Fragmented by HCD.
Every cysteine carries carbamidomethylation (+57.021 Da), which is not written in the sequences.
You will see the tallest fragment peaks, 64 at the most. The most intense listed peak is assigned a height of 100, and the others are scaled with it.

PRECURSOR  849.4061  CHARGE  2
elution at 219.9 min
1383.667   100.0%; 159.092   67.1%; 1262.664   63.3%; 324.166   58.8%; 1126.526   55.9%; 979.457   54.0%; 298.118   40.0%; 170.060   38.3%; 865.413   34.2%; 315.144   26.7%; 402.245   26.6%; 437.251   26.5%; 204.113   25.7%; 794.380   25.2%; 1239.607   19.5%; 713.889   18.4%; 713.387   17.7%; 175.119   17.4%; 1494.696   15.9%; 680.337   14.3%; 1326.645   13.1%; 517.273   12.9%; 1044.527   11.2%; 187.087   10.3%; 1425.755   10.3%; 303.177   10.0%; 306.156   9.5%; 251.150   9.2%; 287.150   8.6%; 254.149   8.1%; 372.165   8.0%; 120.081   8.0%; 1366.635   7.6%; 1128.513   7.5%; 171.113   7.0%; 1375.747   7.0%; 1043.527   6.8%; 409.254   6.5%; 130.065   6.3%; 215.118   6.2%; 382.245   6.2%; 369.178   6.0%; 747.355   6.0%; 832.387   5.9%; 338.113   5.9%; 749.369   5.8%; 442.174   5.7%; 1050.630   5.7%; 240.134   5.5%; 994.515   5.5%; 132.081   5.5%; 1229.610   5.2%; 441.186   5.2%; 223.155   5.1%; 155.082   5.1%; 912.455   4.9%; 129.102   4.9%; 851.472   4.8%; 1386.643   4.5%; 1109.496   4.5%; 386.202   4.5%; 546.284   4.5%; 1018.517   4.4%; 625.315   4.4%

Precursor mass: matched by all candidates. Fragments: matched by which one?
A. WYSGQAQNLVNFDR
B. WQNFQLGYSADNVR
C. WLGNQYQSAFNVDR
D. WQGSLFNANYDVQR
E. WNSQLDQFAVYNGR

Answer: D

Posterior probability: 0.99
Fragment matches: 1383.667 is y12, 159.092 is W immonium, 1126.526 is y9, 979.457 is y8, 298.118 is b2-NH3, 865.413 is y7, 315.144 is b2, 402.245 is y3, 794.380 is y6, 1239.607 is y10, 175.119 is y1, 1494.696 is y13-NH3, 680.337 is y5, 1326.645 is y11, 517.273 is y4, 303.177 is y2, 287.150 is a2, 372.165 is b3, 120.081 is F immonium, 1366.635 is y12-NH3, 747.355 is y13-H2O^2, 442.174 is b4-NH3, 441.186 is b4-H2O, 1109.496 is y9-NH3, 386.202 is internal-QGSL